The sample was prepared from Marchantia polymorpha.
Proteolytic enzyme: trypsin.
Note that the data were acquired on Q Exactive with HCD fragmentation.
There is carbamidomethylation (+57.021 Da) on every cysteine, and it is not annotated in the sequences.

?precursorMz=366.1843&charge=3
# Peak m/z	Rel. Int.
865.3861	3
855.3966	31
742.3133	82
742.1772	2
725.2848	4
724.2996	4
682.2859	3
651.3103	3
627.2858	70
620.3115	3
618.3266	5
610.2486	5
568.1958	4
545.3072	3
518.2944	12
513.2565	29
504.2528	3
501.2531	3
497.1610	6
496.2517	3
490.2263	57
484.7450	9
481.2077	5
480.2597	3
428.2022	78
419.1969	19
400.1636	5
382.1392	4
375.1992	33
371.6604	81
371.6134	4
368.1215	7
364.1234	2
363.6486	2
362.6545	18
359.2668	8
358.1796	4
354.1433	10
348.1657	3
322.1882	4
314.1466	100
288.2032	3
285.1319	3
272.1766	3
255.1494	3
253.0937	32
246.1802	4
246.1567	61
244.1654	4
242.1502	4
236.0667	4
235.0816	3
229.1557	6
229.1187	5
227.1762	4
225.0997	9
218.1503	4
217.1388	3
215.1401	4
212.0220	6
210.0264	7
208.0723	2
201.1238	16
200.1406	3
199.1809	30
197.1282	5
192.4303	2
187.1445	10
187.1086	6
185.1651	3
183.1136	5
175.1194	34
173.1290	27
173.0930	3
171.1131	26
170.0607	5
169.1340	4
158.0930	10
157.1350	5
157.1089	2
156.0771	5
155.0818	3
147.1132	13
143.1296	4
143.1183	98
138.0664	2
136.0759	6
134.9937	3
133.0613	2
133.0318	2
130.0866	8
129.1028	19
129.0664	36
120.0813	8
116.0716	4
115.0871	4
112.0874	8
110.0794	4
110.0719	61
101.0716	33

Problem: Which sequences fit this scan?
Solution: AGIIDHDEAR (confidence 99%)

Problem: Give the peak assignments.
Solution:
175.1194 → y1
246.1567 → y2
375.1992 → y3
490.2263 → y4
627.2858 → y5
314.1466 → y5²⁺
742.3133 → y6
371.6604 → y6²⁺
855.3966 → y7
428.2022 → y7²⁺
484.7450 → y8²⁺
513.2565 → y9²⁺
129.0664 → b2
242.1502 → b3
157.1089 → y1-H2O
158.0930 → y1-NH3
724.2996 → y6-H2O
725.2848 → y6-NH3
362.6545 → y6-H2O²⁺
419.1969 → y7-H2O²⁺
504.2528 → y9-H2O²⁺
101.0716 → a2
143.1183 → int(GI-CO)
171.1131 → int(GI)
199.1809 → int(II-CO)
201.1238 → int(ID-CO)
225.0997 → int(DH-CO)
227.1762 → int(II)
229.1187 → int(ID)
253.0937 → int(DH)
364.1234 → int(HDE-H2O)
368.1215 → int(DHD)
382.1392 → int(HDE)
481.2077 → int(IDHD)
497.1610 → int(DHDE)
110.0719 → immonium H
112.0874 → immonium R-NH3

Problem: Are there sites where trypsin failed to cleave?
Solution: There are none.

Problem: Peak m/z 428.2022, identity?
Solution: m/z 428.2022 is due to y7²⁺, that is, the last 7 residues (IDHDEAR), charge 2+.